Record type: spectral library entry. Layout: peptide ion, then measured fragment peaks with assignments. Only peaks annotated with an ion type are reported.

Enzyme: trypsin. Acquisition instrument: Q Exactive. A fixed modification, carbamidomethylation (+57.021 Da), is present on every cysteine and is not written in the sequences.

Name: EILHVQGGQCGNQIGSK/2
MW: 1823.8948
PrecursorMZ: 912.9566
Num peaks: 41
209.139 12 HV-CO internal
215.139 36 a2
223.155 29 LH-CO internal
234.145 32 y2
237.135 37 HV internal
242.151 11 QI internal
243.133 38 b2
251.150 30 LH internal
258.146 14 IGS internal
291.166 100 y3
350.220 23 LHV internal
404.251 52 y4
460.162 11 QCGN internal
515.289 11 y5-NH3
532.310 11 y5
564.350 20 a5
574.336 14 b5-H2O
592.346 59 b5
646.355 9 y6
702.394 14 b6-H2O
711.334 12 b13^2
711.836 15 b13^2+i
720.404 35 b6
777.420 10 b7
791.888 15 y15^2
792.392 18 y15^2+i
863.405 19 y8
903.950 29 precursor-H2O^2
904.451 48 precursor-NH3^2
962.505 14 b9
1048.487 15 y10
1088.472 11 y11-NH3
1105.508 76 y11
1179.555 9 b11
1215.560 16 y12-H2O
1216.542 68 y12-NH3
1233.565 65 y12
1293.608 16 b12
1421.654 16 b13
1422.660 22 b13+i
1534.737 11 b14
Reliability: 99%